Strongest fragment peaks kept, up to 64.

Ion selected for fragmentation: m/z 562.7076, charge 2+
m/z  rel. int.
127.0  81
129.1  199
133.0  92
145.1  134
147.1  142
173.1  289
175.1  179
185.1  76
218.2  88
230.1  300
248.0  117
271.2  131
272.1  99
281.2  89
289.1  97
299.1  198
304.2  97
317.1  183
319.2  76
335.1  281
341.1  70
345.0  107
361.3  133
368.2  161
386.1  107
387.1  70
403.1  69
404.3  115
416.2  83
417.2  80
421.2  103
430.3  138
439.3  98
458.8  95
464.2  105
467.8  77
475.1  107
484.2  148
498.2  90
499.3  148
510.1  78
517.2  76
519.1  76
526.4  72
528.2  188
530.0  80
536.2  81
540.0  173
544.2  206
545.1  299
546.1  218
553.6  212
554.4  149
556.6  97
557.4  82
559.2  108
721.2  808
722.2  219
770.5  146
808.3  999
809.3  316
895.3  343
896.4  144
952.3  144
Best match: N(+0.98)GGSSC(+57.02)PEC(+57.02)R, 98%
Mods: deamidation on N1, carbamidomethylation on C6 and carbamidomethylation on C9
Explained intensity: 54%
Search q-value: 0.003
Precursor neutral mass: 1123.401 Da
Fragment annotation: y1 = 175.1, y2 = 335.1, y3 = 464.2, y5 = 721.2, y5^2 = 361.3, y6 = 808.3, y7 = 895.3, y8 = 952.3, b2 = 173.1, b3 = 230.1, b4 = 317.1, y4-NH3 = 544.2, y8-H2O^2 = 467.8, b4-H2O = 299.1, b5-H2O = 386.1, a2 = 145.1, a4 = 289.1, a6 = 536.2, parent-H2O^2 = 553.6, y5 13C = 722.2, y6 13C = 809.3, y7 13C = 896.4

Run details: Origin (species): Mus musculus. Sample conditions: material: foetal testis; time: embryonic day 16.5; genotype: Spocd1 HA-tagged (Spocd1HA/+); treatment: benzonase; extract: anti-HA immunoprecipitation. Protease for the digest: trypsin. The measurements used Orbitrap Fusion Lumos as the mass spectrometer and HCD for fragmentation. The fragment scans are low resolution (about ±0.5 m/z).